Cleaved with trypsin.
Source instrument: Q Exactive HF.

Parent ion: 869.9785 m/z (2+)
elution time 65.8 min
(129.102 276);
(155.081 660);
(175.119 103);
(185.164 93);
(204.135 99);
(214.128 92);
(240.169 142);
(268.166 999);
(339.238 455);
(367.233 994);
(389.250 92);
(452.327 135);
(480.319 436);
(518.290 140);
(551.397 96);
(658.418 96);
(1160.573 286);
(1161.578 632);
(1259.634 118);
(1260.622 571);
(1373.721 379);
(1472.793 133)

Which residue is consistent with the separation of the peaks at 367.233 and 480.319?
Observed 113.086, residue mass 113.084, matched to leucine or isoleucine (L/I).

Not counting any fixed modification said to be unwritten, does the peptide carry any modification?
Nope.

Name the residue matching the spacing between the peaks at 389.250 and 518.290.
Delta = 129.040; match: glutamate (E) (residue mass 129.043).

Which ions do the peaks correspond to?
y2+ +GK (204.135); y4+ +GK (389.250); y5+ +E (518.290); y11+ (1160.573); y12+ +V (1259.634); b2+ +PG (155.081); b3+ +I (268.166); b4+ +V (367.233); b5+ +I (480.319); y1-H2O+ (129.102); a3+ (240.169); a4+ (339.238)

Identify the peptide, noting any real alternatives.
{"PGIVIVGVQWGDEGKGK": "99%"}

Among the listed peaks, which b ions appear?
b2, b3, b4 and b5.